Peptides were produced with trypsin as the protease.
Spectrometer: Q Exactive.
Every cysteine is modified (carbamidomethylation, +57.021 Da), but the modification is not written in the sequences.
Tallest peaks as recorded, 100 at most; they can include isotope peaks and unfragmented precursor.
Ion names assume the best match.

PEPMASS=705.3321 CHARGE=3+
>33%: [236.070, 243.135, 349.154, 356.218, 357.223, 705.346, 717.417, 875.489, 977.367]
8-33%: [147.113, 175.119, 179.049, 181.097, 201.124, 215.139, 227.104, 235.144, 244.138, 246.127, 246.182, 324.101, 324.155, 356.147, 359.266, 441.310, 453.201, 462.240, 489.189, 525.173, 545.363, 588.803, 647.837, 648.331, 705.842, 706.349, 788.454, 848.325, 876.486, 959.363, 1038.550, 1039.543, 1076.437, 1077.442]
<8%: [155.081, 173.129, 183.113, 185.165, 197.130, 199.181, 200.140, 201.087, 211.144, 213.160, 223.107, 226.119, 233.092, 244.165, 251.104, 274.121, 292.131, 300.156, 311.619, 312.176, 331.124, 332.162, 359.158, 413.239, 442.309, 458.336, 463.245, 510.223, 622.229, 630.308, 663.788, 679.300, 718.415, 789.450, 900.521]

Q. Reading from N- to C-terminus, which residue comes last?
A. K (lysine).

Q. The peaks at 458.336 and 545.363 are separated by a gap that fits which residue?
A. The difference is 87.027, which corresponds to serine (S), residue mass 87.032.

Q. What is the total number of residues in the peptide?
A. Length: 20 residues.

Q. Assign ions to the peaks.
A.
mz,ion
147.113,y1 +K
246.182,y2 +V
359.266,y3 +L
458.336,y4 +V
545.363,y5 +S
717.417,y7 +GD
788.454,y8 +A
875.489,y9 +S
1038.550,y10 +Y
324.101,b2 +YC
525.173,b5 +GSG
622.229,b6 +P
848.325,b8 +PE
977.367,b9 +E
1076.437,b10 +V
441.310,y4-NH3
959.363,b9-H2O
324.155,internal PPE
331.124,internal SAGD
356.147,internal PEE
359.158,internal GDSV
453.201,internal PPEE
442.309,y4-NH3 iso1
718.415,y7 iso1
876.486,y9 iso1
1077.442,b10 iso1

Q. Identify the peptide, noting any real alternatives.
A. {"YCGSGPPEEVYSAGDSVLVK": 0.99}

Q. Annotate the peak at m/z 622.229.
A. The signal at m/z 622.229 corresponds to b6, namely the first 6 residues (YCGSGP), charge 1+.